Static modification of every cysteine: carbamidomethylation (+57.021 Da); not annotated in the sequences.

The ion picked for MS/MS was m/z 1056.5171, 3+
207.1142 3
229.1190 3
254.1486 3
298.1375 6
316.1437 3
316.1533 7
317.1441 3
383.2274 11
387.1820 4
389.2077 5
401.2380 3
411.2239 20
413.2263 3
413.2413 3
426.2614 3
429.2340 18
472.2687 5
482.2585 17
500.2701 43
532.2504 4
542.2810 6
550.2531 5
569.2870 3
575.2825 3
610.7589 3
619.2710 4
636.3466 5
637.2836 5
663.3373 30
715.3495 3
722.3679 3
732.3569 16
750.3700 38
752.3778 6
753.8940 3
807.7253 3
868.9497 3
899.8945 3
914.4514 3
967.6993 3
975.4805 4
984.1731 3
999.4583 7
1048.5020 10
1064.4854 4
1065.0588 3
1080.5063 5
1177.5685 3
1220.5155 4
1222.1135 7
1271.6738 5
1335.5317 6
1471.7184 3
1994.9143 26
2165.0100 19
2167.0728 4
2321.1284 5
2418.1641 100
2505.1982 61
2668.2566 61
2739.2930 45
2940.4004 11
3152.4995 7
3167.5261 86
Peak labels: 2418.1641 -> y23, 3167.5261 -> precursor, 2505.1982 -> y24, 2668.2566 -> y25, 2739.2930 -> y26, 500.2701 -> b5, 750.3700 -> b7, 663.3373 -> b6, 1994.9143 -> y18, 411.2239 -> b4-H2O, 2165.0100 -> y20, 429.2340 -> b4, 482.2585 -> b5-H2O, 732.3569 -> b7-H2O, 316.1533 -> b3, 298.1375 -> b3-H2O, 1335.5317 -> y11, 2321.1284 -> y22, 1220.5155 -> y10, 229.1190 -> b2, 254.1486 -> PGV internal, 610.7589 -> y10^2, 753.8940 -> b15^2, 899.8945 -> y16^2, 401.2380 -> a4, 722.3679 -> a7
Candidate sequences: {"DLSLAYSPGVAVPVHAIAADPDM[Oxidation]AYEYTSK": "highly likely, 90%"}
Molecular formula: C142H215N33O47S
Calculated mass: 3166.5169 Da
Matched intensity: 79%
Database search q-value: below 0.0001
From protein: NADP-dependent malic enzyme (CCNA_03663, A0A0H3CFK2)

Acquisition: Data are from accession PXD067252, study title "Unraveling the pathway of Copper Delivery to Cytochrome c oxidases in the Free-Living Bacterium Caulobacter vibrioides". The analysed material came from Caulobacter vibrioides NA1000. The sample: strain: NA1000; material: whole cells. Digestion protease: trypsin. Instrument | timsTOF Pro.